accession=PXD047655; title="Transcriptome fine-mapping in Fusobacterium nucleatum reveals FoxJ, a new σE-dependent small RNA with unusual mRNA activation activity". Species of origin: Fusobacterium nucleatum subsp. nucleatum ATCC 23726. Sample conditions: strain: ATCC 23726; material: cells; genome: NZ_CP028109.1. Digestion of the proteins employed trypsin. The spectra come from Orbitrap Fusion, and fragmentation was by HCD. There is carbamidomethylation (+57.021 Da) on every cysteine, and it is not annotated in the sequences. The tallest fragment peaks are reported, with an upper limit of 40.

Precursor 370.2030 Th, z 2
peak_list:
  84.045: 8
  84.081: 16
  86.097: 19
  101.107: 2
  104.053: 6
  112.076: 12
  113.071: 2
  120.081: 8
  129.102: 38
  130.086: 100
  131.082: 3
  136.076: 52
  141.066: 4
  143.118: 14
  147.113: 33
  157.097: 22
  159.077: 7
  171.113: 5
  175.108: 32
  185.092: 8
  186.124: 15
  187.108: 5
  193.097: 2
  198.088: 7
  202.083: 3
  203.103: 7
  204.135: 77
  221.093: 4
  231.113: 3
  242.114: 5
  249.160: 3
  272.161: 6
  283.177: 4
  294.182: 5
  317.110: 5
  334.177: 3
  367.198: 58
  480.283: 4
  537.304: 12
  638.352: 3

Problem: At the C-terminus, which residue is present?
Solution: Lysine, i.e. K.

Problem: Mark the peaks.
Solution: 84.081 (imm. K-NH3); 86.097 (imm. L/I); 101.107 (imm. K); 129.102 (y1-H2O); 130.086 (y1-NH3); 131.082 (int. TG-CO); 136.076 (imm. Y); 141.066 (int. TG-H2O); 143.118 (int. GI-CO); 147.113 (y1); 159.077 (int. TG); 171.113 (int. GI); 175.108 (a2); 185.092 (b2-H2O); 186.124 (y2-H2O); 187.108 (y2-NH3); 193.097 (int. YG-CO); 203.103 (b2); 204.135 (y2); 221.093 (int. YG); 242.114 (b3-H2O); 272.161 (int. TGI); 334.177 (int. GIY); 367.198 (y3); 480.283 (y4); 537.304 (y5); 638.352 (y6)

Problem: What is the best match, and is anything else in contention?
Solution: TTGIYGK
Estimated confidence: firm
Also possible: none in contention

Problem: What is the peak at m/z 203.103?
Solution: Ion: b2. m/z: 203.103. Corresponds to the first 2 residues (TT), charge 1+.

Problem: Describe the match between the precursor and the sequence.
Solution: Referenced to the computed m/z of 370.2029, the error is +0.3 ppm.